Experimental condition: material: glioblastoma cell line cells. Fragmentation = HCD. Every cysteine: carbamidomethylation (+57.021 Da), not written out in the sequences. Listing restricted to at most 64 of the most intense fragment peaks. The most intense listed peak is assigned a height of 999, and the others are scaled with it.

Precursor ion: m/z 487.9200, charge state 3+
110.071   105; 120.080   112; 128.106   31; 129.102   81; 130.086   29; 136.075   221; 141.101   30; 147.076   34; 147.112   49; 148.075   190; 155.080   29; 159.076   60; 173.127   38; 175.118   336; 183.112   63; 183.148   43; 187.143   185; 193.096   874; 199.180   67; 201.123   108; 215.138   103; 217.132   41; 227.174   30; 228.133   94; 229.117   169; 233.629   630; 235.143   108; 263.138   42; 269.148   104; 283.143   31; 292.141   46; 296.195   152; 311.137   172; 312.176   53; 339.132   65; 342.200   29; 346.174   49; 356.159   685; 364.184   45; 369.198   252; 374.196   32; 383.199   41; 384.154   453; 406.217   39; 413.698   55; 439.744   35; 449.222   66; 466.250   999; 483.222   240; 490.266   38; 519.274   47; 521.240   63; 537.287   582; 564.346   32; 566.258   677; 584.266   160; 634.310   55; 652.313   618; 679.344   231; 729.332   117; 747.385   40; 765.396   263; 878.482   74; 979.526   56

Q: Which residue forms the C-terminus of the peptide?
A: It is arginine (R).

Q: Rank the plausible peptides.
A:
1) (carb)-YYITIIDAPGHR: 0.99

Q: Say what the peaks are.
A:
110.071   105 [Imm-H]; 120.080   112 [?]; 128.106   31 [?]; 129.102   81 [?]; 130.086   29 [?]; 136.075   221 [Imm-Y]; 141.101   30 [?]; 147.076   34 [?]; 147.112   49 [?]; 148.075   190 [?]; 155.080   29 [int(PG)]; 159.076   60 [?]; 173.127   38 [?]; 175.118   336 [y(1)]; 183.112   63 [?]; 183.148   43 [?]; 187.143   185 [int(IT-CO)]; 193.096   874 [?]; 199.180   67 [int(II-CO)]; 201.123   108 [int(ID-CO)]; 215.138   103 [int(IT)]; 217.132   41 [?]; 227.174   30 [int(II)]; 228.133   94 [?]; 229.117   169 [int(ID)]; 233.629   630 [y(4) 2+]; 235.143   108 [?]; 263.138   42 [?]; 269.148   104 [y(5) 2+]; 283.143   31 [?]; 292.141   46 [int(PGH)]; 296.195   152 [?]; 311.137   172 [?]; 312.176   53 [y(2)]; 339.132   65 [?]; 342.200   29 [int(IID)]; 346.174   49 [?]; 356.159   685 [?]; 364.184   45 [?]; 369.198   252 [y(3)]; 374.196   32 [y(7)-H2O 2+]; 383.199   41 [y(7) 2+]; 384.154   453 [?]; 406.217   39 [?]; 413.698   55 [?]; 439.744   35 [y(8) 2+]; 449.222   66 [y(4)-NH3]; 466.250   999 [y(4)]; 483.222   240 [b(3)]; 490.266   38 [y(9) 2+]; 519.274   47 [?]; 521.240   63 [?]; 537.287   582 [y(5)]; 564.346   32 [?]; 566.258   677 [b(4)-H2O]; 584.266   160 [b(4)]; 634.310   55 [?]; 652.313   618 [y(6)]; 679.344   231 [b(5)-H2O]; 729.332   117 [?]; 747.385   40 [y(7)-H2O]; 765.396   263 [y(7)]; 878.482   74 [y(8)]; 979.526   56 [y(9)]